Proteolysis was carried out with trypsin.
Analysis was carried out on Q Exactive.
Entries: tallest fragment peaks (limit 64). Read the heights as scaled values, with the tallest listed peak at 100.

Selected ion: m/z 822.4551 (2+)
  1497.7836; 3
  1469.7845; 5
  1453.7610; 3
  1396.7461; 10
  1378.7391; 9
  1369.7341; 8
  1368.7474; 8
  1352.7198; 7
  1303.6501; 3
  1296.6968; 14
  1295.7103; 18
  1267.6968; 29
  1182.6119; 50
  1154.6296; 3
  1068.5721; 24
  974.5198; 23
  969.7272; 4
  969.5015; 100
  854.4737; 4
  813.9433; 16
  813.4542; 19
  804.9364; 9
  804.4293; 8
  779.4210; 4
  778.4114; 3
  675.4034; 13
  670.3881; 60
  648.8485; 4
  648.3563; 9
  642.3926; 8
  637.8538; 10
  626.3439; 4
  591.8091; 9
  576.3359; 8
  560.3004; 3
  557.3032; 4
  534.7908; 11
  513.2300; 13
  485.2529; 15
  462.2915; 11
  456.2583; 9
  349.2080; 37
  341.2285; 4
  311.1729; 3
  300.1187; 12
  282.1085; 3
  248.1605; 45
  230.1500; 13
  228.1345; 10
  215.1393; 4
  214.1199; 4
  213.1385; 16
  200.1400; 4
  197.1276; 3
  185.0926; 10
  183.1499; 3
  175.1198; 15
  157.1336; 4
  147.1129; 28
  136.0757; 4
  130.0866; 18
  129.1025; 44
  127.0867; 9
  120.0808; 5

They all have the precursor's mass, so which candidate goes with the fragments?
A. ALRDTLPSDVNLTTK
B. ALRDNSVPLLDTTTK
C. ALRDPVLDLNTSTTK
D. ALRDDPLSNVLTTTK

The answer is ALRDTLPSDVNLTTK, option A. Matched b and y ions per candidate: 22 for A, 10 for B, 10 for C and 10 for D.

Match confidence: almost certain, 99%
What each peak is: 147.1129: y1 | 248.1605: y2 | 349.2080: y3 | 462.2915: y4 | 576.3359: y5 | 675.4034: y6 | 974.5198: y9 | 341.2285: b3 | 456.2583: b4 | 557.3032: b5 | 670.3881: b6 | 854.4737: b8 | 969.5015: b9 | 485.2529: b9++ | 1068.5721: b10 | 534.7908: b10++ | 1182.6119: b11 | 591.8091: b11++ | 1295.7103: b12 | 648.3563: b12++ | 1396.7461: b13 | 1497.7836: b14 | 129.1025: y1-H2O | 130.0866: y1-NH3 | 230.1500: y2-H2O | 778.4114: y14-NH3++ | 1378.7391: b13-H2O | 157.1336: a2 | 642.3926: a6 | 1267.6968: a12 | 1368.7474: a13 | 813.4542: precursor-H2O++ | 813.9433: precursor-NH3++ | 185.0926: internal-PS | 197.1276: internal-TL-H2O | 200.1400: internal-NL-CO | 214.1199: internal-VN | 215.1393: internal-TL | 228.1345: internal-NL | 282.1085: internal-PSD-H2O | 300.1187: internal-PSD | 513.2300: internal-PSDVN